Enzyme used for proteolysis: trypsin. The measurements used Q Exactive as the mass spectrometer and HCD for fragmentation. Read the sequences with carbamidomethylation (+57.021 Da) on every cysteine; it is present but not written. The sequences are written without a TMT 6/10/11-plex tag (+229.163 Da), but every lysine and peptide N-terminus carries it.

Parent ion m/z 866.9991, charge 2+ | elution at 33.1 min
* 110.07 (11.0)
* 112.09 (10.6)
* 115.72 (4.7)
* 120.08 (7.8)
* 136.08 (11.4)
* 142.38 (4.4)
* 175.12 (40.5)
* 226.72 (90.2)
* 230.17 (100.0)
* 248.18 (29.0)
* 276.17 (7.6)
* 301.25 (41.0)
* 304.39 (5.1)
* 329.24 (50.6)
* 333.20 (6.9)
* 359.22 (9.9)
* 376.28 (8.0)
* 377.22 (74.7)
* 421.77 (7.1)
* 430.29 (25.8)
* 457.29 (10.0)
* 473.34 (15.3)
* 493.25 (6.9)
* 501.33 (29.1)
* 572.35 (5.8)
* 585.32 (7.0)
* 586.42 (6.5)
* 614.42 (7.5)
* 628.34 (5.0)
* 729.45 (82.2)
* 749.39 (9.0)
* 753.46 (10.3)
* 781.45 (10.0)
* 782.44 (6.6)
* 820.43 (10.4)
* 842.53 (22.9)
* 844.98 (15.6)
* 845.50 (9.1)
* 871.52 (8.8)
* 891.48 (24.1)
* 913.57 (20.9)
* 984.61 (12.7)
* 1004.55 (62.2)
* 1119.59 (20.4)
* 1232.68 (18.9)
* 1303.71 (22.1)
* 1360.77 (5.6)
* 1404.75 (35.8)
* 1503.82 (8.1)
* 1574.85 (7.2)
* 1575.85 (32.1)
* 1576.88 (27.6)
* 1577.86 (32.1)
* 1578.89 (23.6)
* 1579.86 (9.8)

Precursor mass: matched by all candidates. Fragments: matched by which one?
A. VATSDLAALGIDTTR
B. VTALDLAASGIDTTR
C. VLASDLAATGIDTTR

Result: B, VTALDLAASGIDTTR.

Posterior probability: 99%
Labelled peaks: 112.09: R-17 immonium, 175.12: y(1), 230.17: whole tag, 276.17: y(2), 301.25: a(1), 329.24: b(1), 359.22: y(3)-18, 377.22: y(3), 430.29: b(2), 473.34: a(3), 501.33: b(3), 586.42: a(4), 614.42: b(4), 729.45: b(5), 749.39: y(7), 820.43: y(8), 842.53: b(6), 891.48: y(9), 913.57: b(7), 984.61: b(8), 1004.55: y(10), 1119.59: y(11), 1232.68: y(12), 1303.71: y(13), 1404.75: y(14)